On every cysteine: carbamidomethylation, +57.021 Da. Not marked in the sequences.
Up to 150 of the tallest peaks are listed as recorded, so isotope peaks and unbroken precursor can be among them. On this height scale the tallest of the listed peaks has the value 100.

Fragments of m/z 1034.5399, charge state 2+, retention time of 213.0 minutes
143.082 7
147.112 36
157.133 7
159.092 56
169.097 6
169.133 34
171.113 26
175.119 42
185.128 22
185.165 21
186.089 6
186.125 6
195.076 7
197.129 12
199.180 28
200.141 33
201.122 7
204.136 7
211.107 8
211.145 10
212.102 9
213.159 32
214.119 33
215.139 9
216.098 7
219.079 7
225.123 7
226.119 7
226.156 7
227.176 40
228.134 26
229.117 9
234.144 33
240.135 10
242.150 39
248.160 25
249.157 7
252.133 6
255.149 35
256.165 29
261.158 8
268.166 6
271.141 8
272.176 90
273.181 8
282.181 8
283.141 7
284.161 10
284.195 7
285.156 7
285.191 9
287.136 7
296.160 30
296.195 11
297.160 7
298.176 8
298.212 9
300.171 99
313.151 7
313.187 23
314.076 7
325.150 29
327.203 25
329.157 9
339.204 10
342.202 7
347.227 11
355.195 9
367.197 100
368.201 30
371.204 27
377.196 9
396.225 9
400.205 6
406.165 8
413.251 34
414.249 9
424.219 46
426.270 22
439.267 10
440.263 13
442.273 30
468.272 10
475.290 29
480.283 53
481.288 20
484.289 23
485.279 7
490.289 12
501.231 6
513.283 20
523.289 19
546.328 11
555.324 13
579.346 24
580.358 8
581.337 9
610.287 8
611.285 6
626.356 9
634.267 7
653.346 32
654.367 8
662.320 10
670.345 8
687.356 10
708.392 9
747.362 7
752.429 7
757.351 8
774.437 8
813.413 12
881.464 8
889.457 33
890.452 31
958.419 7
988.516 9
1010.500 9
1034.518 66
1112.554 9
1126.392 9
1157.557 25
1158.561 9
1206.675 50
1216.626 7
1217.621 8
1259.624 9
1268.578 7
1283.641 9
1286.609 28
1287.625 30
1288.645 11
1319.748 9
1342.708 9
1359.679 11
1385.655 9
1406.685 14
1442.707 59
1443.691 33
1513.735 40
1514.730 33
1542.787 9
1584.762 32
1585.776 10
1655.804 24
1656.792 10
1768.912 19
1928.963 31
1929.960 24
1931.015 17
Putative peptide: WLLAAAGVEFEEVYLETK
Probability: 0.99
Alternative assignments: nothing close
PTMs: none
Calculated mass: 2067.0565 Da
Mass error: +4.2 ppm
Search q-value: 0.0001
Precursor neutral mass: 2067.065 Da
Order not shown by the fragments: W1-L2
Peak assignments: 147.112 (y1+), 159.092 (immonium W), 214.119 (int AAA), 228.134 (int AGV), 248.160 (y2+), 256.165 (int LAA), 271.141 (int AAAG), 272.176 (a2+), 273.181 (a2+ M+1), 298.212 (int LLA), 300.171 (b2+), 327.203 (int LAAA), 377.196 (y3+), 413.251 (b3+), 484.289 (b4+), 490.289 (y4+), 555.324 (b5+), 626.356 (b6+), 653.346 (y5+), 752.429 (y6+), 881.464 (y7+), 1010.500 (y8+), 1157.557 (y9+), 1158.561 (y9+ M+1), 1268.578 (y10-H2O+), 1286.609 (y10+), 1385.655 (y11+), 1442.707 (y12+), 1513.735 (y13+), 1514.730 (y13+ M+1), 1584.762 (y14+), 1585.776 (y14+ M+1), 1655.804 (y15+), 1768.912 (y16+)

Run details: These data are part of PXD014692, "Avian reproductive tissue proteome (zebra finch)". Species sampled: Taeniopygia guttata. Digest: trypsin. Measured on Q Exactive (HCD).